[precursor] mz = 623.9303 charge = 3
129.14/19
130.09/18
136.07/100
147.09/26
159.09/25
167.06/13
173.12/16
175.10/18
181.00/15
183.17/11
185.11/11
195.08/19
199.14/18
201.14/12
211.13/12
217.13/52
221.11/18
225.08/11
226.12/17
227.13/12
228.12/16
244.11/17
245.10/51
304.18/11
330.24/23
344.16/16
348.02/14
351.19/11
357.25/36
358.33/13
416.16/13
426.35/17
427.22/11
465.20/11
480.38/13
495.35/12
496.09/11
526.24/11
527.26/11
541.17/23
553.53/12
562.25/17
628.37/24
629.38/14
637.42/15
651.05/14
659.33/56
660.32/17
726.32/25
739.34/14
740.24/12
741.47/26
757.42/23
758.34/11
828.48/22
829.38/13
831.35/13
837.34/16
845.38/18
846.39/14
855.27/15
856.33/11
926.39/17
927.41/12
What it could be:
1) DEVQNEGTAAESDS[Phospho]PLK 0.95
Calculated mass: 1868.7677 Da; Error: +0.7 ppm; Matched intensity: 30%; From protein: Cell cycle and apoptosis regulator protein 2 (Ccar2, Q8VDP4); Position in protein: 599-615; Precursor neutral mass: 1868.769 Da; Residues the ladder does not order: D1-E2, Q4-A9, S12-S14, P15-L16
What each peak is: 129.14: y1-H2O | 147.09: y1 | 217.13: a2 | 245.10: b2 | 344.16: b3 | 357.25: y3 | 426.35: y4-H3PO4 | 628.37: y6-H3PO4 | 726.32: y6 | 757.42: y7-H3PO4 or b14²⁺ | 837.34: y7-H2O | 855.27: y7 | 856.33: y7+i | 926.39: y8 | 927.41: y8+i

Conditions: Sample origin: Mus musculus. Data acquired on Orbitrap Fusion Lumos. Low-resolution MS/MS; allow 0.5 m/z on fragment masses.